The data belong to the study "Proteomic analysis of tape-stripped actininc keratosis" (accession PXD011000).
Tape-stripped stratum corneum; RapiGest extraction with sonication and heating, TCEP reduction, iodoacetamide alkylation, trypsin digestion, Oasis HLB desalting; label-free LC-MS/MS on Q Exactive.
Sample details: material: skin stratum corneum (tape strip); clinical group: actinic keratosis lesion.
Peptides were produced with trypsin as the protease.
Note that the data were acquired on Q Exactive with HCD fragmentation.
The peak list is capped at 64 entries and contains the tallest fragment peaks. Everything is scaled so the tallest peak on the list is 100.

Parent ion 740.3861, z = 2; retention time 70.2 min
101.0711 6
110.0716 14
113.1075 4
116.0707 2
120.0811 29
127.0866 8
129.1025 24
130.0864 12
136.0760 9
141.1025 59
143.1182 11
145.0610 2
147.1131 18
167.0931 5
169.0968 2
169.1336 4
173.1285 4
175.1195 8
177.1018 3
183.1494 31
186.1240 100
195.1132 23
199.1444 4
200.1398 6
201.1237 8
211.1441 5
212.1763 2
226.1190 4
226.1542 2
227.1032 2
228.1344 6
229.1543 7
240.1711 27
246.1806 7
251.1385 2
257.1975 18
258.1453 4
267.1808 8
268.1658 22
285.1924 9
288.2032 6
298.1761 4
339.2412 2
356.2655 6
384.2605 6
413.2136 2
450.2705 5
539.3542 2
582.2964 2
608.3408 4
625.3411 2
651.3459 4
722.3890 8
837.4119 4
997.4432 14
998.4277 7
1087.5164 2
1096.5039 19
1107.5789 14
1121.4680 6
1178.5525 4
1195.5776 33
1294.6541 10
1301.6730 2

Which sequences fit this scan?
[+57.0215]-KVVVC[+57.0215]DNGTGFVK, 90%

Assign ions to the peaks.
y1 (147.1131) | y2 (246.1806) | y4 (450.2705) | y6 (608.3408) | y7 (722.3890) | y8 (837.4119) | y9 (997.4432) | y10 (1096.5039) | y11 (1195.5776) | y12 (1294.6541) | b1 (186.1240) | b2 (285.1924) | b3 (384.2605) | b10 (1087.5164) | y1-H2O (129.1025) | y1-NH3 (130.0864) | y2-NH3 (229.1543) | y11-NH3 (1178.5525) | b2-H2O (267.1808) | b2-NH3 (268.1658) | a2 (257.1975) | a3 (356.2655) | int VV (199.1444) | immonium F (120.0811)